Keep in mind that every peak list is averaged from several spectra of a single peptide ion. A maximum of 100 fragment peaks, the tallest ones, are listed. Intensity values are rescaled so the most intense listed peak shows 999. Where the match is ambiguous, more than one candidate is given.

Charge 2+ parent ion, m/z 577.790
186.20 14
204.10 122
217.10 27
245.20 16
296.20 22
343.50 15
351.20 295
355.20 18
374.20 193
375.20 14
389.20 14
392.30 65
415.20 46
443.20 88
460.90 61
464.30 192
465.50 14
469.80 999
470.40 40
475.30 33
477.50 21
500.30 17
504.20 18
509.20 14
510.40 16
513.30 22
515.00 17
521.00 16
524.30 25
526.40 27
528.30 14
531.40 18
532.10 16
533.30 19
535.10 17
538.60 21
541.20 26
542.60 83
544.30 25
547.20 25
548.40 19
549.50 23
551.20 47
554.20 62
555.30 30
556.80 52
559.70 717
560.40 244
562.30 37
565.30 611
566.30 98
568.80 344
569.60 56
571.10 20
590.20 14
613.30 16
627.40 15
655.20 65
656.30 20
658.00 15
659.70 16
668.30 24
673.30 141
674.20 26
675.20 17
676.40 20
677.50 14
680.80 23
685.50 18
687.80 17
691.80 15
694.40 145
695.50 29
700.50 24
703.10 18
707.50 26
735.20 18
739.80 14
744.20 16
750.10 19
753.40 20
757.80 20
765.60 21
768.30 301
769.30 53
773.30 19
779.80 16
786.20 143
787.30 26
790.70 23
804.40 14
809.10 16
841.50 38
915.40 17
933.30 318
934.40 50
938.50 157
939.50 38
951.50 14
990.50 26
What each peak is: 469.80 = y8(2+); 565.30 = y5; 568.80 = precursor-H2O(2+); 351.20 = y3; 464.30 = y4; 938.50 = y8; 694.40 = y6; 673.30 = b6-H2O; 204.10 = y2; 566.30 = y5 M+1; 443.20 = b4-H2O; 841.50 = y7; 939.50 = y8 M+1; 695.50 = y6 M+1; 217.10 = b2; 990.50 = b9-H2O; 674.20 = b6-H2O M+1; 513.30 = y9(2+); 296.20 = b3-H2O
Rank 1: ESPFETIFGK, 0.99
Monoisotopic mass: 1153.5655 Da; Intensity explained: 47%; Backbone bonds with an ion: 8 of 9; Protein's organism: Schizosaccharomyces pombe; Order taken from the database: G9-K10

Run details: Source species: Schizosaccharomyces pombe. Dissociation method: CID. Fragment tolerance: 0.5 m/z.